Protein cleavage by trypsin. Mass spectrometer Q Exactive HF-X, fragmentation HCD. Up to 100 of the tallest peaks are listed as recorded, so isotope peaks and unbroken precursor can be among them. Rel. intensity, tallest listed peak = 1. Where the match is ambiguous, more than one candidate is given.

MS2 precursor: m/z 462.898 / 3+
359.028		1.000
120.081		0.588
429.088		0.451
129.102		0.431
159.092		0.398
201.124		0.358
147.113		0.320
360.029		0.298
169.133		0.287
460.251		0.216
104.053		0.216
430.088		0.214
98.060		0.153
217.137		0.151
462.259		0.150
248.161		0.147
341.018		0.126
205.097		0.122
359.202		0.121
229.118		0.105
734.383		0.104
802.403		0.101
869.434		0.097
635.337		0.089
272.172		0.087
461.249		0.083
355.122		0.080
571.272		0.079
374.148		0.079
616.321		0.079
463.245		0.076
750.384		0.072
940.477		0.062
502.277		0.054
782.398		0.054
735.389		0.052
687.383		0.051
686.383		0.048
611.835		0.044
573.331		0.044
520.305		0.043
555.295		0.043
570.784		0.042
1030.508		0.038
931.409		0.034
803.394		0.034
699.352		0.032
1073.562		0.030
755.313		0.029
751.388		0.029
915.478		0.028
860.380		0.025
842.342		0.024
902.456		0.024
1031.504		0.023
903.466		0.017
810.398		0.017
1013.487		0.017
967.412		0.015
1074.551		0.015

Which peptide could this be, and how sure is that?
VEQDLWNHAFK (prob. 99%)

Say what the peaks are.
F immonium = 120.081, y1-H2O = 129.102, W immonium = 159.092, a2 = 201.124, y1 = 147.113, b2 = 229.118, y6 = 802.403, y9-NH3 2+ = 571.272, y5 = 616.321, y4 = 502.277, y9-H2O 2+ = 570.784, y8 = 1030.508, y7 = 915.478, y8 isotope = 1031.504, y8-NH3 = 1013.487
Another precursor seems to contribute: LMGFASFDSTKGK/3 at m/z 463.57, with y5 = 520.305, y6 = 635.337, y8 = 869.434, y9 = 940.477